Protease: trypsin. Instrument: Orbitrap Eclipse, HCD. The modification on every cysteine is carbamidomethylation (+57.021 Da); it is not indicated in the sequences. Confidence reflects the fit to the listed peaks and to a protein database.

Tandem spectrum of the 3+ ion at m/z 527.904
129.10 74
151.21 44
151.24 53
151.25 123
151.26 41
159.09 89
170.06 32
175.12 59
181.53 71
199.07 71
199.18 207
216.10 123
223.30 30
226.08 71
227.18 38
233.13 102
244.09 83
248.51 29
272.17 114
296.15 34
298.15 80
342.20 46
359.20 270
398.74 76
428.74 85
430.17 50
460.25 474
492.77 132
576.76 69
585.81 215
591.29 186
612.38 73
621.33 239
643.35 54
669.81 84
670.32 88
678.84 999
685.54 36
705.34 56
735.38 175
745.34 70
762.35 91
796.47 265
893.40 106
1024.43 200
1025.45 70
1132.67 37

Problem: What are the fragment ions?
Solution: 175.12 (y1), 272.17 (y2), 359.20 (y3), 460.25 (y4), 591.29 (y5), 296.15 (y5^2+), 705.34 (y6), 762.35 (y7), 893.40 (y8), 1024.43 (y9), 576.76 (y10^2+), 669.81 (y11^2+), 244.09 (b2), 430.17 (b3), 745.34 (y7-17), 226.08 (b2-18), 216.10 (a2), 159.09 (W immonium)

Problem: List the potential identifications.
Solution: NEWKMMGNMTSPR
Confidence: 0.99
Next best: none in contention

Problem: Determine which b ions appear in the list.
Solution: b2 and b3.

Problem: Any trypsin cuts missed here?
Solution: Missed cleavage count: 1; located after K4.

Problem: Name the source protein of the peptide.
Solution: Influenza virus NS1A-binding protein (IVNS1ABP, Q9Y6Y0), residues 584 to 596.